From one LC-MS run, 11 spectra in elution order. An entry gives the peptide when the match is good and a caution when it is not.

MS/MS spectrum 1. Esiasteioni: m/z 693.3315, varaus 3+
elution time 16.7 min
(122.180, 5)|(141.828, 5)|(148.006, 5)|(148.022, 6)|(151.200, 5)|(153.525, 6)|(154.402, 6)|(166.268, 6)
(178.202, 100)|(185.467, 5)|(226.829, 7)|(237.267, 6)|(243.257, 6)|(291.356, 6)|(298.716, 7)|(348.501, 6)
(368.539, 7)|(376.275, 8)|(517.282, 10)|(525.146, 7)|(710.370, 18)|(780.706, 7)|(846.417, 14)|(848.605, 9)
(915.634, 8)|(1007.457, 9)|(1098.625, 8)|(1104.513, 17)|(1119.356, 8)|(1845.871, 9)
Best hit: (tmt)-DATSQNQPC(cam)HSSC(cam)K(tmt) (confidence 0.90)
Annotation: 376.275 [y1], 517.282 [b3], 710.370 [y4], 846.417 [b6], 1007.457 [y6], 1104.513 [y7]

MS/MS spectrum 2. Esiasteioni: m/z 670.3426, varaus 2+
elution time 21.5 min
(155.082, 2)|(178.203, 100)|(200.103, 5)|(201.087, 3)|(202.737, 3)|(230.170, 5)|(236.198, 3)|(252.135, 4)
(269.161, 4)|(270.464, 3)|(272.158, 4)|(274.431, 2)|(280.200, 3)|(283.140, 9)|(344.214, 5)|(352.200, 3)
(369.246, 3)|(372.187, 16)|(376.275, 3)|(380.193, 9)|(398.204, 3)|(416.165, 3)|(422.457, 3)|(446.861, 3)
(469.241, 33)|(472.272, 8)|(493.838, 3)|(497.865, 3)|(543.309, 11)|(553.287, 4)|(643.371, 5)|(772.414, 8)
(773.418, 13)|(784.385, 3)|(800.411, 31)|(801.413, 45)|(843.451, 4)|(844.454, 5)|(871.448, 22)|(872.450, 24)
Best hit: (tmt)-NQAQEAPPGQA (confidence 0.99)
Annotation: 200.103 [y2-H2O], 201.087 [y2-NH3], 230.170 [whole tag], 252.135 [internal PPG], 283.140 [internal PGQ], 344.214 [b1], 372.187 [y4], 380.193 [internal PPGQ], 469.241 [y5], 472.272 [b2], 543.309 [b3], 772.414 [a5], 800.411 [b5], 843.451 [a6], 871.448 [b6], 872.450 [b6 iso1]

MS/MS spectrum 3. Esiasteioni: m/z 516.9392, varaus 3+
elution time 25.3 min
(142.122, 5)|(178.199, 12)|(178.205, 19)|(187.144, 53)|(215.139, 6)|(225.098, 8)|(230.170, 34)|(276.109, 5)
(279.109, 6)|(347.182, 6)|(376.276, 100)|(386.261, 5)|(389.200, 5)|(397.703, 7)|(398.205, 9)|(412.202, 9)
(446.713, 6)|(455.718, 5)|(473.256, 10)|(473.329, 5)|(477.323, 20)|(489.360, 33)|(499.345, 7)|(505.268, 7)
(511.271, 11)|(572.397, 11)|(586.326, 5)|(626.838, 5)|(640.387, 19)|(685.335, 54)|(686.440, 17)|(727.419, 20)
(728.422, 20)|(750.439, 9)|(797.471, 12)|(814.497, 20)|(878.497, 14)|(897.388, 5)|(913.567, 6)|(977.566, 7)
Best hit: (tmt)-EGGPDHSYTK(tmt) (confidence 0.99)
Annotation: 230.170 [whole tag], 376.276 [y1], 473.256 [b3], 477.323 [y2], 640.387 [y3], 685.335 [b5], 727.419 [y4]

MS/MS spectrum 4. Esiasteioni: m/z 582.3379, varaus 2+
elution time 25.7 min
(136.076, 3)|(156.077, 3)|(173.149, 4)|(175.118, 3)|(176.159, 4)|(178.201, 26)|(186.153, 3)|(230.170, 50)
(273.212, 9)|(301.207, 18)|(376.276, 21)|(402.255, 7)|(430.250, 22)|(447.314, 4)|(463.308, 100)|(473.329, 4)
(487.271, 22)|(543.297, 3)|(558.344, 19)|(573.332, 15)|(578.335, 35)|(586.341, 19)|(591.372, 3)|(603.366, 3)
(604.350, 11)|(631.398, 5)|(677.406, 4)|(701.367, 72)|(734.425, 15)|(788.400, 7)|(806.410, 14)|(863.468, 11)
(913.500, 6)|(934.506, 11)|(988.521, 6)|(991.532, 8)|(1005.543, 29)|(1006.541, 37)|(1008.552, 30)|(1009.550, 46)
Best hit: (tmt)-EGAVDSK(tmt) (confidence 0.40) or (tmt)-EAGVDSK(tmt) (confidence 0.10)
Annotation (best match): 230.170 [whole tag], 376.276 [y1], 463.308 [y2], 487.271 [b3], 558.344 [a4], 573.332 [parent-H2O²⁺], 578.335 [y3], 586.341 [b4], 677.406 [y4], 701.367 [b5], 788.400 [b6]

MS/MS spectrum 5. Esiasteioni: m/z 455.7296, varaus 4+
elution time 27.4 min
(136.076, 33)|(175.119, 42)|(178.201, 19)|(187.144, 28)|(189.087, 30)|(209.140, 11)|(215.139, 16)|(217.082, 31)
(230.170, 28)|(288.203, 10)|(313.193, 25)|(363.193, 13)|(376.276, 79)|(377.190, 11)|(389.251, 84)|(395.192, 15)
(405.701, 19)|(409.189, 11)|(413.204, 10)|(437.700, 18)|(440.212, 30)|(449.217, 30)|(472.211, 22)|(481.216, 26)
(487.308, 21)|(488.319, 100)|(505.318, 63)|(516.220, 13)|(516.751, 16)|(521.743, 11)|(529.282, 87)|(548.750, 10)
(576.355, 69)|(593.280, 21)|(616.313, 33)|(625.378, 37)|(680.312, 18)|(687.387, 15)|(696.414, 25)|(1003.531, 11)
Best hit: (tmt)-M(ox)TDSHGSYAHVTIR (confidence 0.99)
Annotation: 136.076 [imm Y], 175.119 [y1], 187.144 [internal TI-CO], 189.087 [internal TD-CO], 215.139 [internal TI], 217.082 [internal TD], 230.170 [whole tag], 288.203 [y2], 313.193 [y5²⁺], 389.251 [y3], 409.189 [b5²⁺], 437.700 [b6²⁺], 472.211 [b7-H2O²⁺], 481.216 [b7²⁺], 488.319 [y4], 529.282 [b3-CH4SO], 593.280 [b3], 616.313 [b4-CH4SO], 625.378 [y5], 680.312 [b4], 696.414 [y6], 1003.531 [y9]

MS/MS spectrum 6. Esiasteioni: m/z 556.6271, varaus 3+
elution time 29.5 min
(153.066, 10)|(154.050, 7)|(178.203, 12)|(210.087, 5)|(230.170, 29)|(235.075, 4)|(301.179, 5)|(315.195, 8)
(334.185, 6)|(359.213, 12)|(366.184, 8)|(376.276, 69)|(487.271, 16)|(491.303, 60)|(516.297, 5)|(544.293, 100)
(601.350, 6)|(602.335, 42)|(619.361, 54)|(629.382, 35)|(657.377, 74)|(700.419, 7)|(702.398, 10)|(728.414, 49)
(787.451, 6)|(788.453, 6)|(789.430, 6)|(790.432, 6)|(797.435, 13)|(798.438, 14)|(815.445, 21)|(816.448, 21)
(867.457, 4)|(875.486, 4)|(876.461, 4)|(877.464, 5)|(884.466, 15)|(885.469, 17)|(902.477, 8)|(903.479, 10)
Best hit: (tmt)-EQGIASSM(ox)QDK(tmt) (confidence 0.99)
Annotation: 230.170 [whole tag], 235.075 [internal SM(ox)], 301.179 [y3-H2O²⁺], 359.213 [b1], 376.276 [y1], 487.271 [b2], 491.303 [y2], 516.297 [a3], 544.293 [b3], 601.350 [y3-H2O], 602.335 [y3-NH3], 619.361 [y3], 629.382 [a4], 657.377 [b4], 700.419 [a5], 702.398 [y4-CH4SO], 728.414 [b5], 787.451 [a6], 789.430 [y5-CH4SO], 797.435 [b6-H2O], 815.445 [b6], 816.448 [b6 iso1], 876.461 [y6-CH4SO], 877.464 [y6-CH4SO iso1], 884.466 [b7-H2O], 885.469 [b7-H2O iso1], 902.477 [b7]

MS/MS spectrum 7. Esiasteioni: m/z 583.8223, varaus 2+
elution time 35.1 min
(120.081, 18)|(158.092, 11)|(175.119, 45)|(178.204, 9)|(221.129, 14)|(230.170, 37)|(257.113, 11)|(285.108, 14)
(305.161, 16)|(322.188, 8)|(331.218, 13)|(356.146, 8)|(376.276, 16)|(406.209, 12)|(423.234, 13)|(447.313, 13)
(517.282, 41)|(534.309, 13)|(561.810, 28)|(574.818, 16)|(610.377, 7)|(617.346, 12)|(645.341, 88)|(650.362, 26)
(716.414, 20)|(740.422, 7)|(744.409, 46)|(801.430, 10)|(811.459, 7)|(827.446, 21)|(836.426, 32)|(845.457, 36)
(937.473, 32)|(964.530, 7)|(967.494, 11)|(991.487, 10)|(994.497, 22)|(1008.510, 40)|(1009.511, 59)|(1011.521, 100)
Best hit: (tmt)-TGEQVTFR (confidence 0.99)
Annotation: 120.081 [imm F], 158.092 [y1-NH3], 175.119 [y1], 230.170 [whole tag], 305.161 [y2-NH3], 322.188 [y2], 331.218 [b1], 406.209 [y3-NH3], 423.234 [y3], 517.282 [b3], 574.818 [parent-H2O²⁺], 617.346 [a4], 645.341 [b4], 650.362 [y5], 716.414 [a5], 744.409 [b5], 827.446 [b6-H2O], 836.426 [y7], 845.457 [b6]

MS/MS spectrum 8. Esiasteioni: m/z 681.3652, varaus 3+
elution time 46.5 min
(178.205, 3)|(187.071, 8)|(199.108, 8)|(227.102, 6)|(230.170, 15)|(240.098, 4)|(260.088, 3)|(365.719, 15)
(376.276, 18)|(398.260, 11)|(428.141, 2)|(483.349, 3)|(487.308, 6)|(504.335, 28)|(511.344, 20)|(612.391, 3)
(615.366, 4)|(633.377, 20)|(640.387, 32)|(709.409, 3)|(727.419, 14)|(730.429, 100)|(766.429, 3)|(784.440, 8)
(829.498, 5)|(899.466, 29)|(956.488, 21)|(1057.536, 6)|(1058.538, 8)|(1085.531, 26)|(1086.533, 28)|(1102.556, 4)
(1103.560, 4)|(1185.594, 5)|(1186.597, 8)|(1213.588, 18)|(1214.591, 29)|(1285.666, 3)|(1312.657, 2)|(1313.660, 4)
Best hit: unassigned

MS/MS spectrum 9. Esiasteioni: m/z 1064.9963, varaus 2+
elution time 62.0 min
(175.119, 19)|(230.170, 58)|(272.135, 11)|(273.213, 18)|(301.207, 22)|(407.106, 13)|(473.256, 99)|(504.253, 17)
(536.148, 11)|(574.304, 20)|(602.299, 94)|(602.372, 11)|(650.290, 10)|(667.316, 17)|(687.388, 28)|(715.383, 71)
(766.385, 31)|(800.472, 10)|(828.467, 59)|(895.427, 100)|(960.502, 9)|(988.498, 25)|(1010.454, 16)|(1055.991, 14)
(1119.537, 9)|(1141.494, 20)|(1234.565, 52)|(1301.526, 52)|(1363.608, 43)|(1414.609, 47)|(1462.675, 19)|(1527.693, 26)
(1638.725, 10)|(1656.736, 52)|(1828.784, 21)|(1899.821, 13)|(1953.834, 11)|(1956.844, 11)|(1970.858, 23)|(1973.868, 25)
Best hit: (tmt)-AGDEIIC(cam)MDEVYGGTNR (confidence 0.99)
Annotation: 175.119 [y1], 230.170 [whole tag], 272.135 [y2-NH3], 273.213 [a1], 301.207 [b1], 407.106 [internal C(cam)MD], 473.256 [b3], 504.253 [y5], 536.148 [internal C(cam)MDE], 574.304 [a4], 602.299 [b4], 650.290 [y6-NH3], 667.316 [y6], 687.388 [a5], 715.383 [b5], 766.385 [y7], 800.472 [a6], 828.467 [b6], 895.427 [y8], 960.502 [a7], 988.498 [b7], 1010.454 [y9], 1055.991 [parent-H2O²⁺], 1119.537 [b8], 1141.494 [y10], 1234.565 [b9], 1301.526 [y11], 1363.608 [b10], 1414.609 [y12], 1462.675 [b11], 1527.693 [y13], 1638.725 [y14-H2O], 1656.736 [y14], 1828.784 [y16]

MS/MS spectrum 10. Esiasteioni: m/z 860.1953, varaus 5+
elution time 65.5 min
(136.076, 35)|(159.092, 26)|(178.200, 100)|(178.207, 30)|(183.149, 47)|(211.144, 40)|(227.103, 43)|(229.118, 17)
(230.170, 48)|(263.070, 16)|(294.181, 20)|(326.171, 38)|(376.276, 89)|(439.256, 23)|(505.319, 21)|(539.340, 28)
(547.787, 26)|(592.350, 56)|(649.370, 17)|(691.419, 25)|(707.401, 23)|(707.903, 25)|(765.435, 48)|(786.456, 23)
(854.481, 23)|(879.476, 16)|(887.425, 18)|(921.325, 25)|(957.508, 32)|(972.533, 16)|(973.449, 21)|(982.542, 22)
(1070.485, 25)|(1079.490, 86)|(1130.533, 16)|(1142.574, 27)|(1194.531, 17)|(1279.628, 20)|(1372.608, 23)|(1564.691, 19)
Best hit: unknown

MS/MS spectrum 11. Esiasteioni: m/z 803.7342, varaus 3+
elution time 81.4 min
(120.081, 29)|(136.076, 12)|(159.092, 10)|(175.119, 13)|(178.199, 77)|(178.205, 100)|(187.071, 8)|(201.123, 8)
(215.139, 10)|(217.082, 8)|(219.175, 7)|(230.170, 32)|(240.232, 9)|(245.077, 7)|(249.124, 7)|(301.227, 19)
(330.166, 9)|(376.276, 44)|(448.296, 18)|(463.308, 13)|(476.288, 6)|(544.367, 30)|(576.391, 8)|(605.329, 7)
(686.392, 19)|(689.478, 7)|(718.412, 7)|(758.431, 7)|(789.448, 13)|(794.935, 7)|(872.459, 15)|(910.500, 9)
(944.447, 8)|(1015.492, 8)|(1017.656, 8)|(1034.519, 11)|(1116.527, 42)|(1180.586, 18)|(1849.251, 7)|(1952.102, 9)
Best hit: (tmt)-VELDADEDIFEDALETISR (confidence 0.99)
Annotation: 120.081 [imm F], 175.119 [y1], 230.170 [whole tag], 476.288 [y4], 605.329 [y5], 686.392 [b4], 718.412 [y6], 789.448 [y7], 872.459 [b6], 1116.527 [b8], 1180.586 [y10]

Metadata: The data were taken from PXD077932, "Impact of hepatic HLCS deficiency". The biological source of the sample is Mus musculus. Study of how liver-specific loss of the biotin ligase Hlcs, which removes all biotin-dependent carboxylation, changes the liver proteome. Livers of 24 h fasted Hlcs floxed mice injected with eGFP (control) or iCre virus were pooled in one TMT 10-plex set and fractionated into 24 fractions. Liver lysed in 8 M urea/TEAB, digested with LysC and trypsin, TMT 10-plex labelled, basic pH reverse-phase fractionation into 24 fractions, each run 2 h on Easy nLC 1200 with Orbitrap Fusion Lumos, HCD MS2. Sample details: run type: fraction series; material: liver; genotype: Hlcs floxed; time: 24 h fasted; tmt mix: eGFP-injected control and iCre-injected Hlcs liver knockout; fraction: 21. The proteins underwent trypsin digestion. Which instrument and fragmentation? Orbitrap Fusion Lumos and HCD.